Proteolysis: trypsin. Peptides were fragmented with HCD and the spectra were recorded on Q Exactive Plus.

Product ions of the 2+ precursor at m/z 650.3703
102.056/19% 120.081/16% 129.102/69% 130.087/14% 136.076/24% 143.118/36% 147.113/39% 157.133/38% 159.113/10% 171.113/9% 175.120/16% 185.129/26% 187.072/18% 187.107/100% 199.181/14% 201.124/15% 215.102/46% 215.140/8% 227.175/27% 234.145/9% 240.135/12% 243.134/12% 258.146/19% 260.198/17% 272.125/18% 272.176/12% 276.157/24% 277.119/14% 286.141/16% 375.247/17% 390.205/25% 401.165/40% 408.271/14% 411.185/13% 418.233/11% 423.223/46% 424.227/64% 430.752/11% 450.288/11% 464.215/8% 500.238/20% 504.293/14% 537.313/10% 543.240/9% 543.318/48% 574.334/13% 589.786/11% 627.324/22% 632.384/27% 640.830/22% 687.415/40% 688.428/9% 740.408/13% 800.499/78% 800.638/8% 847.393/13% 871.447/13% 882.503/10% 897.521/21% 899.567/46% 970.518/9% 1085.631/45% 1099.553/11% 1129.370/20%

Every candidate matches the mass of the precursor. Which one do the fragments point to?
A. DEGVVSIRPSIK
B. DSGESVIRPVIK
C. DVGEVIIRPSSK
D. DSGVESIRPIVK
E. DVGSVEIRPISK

Answer C: DVGEVIIRPSSK. The b and y ion matches total 7 for A, 2 for B, 15 for C, 1 for D and 6 for E.

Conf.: secure, 99%
What each peak is: {"102.06": "Imm-E", "129.10": "y1-H2O", "130.09": "y1-NH3", "147.11": "y1", "187.11": "a2", "215.10": "b2", "234.15": "y2", "272.13": "b3", "286.14": "int. VGE", "401.17": "b4", "418.23": "y4", "450.29": "y8++", "500.24": "b5", "543.32": "y10++", "574.33": "y5", "687.42": "y6", "800.50": "y7", "882.50": "b8", "899.57": "y8", "1085.63": "y10"}
Probably mixed in: QAEVMISGPGPGR/2 at m/z 649.83, with y1 175.12, y7 627.32, y8 740.41, y9 871.45, y10 970.52, y11 1099.55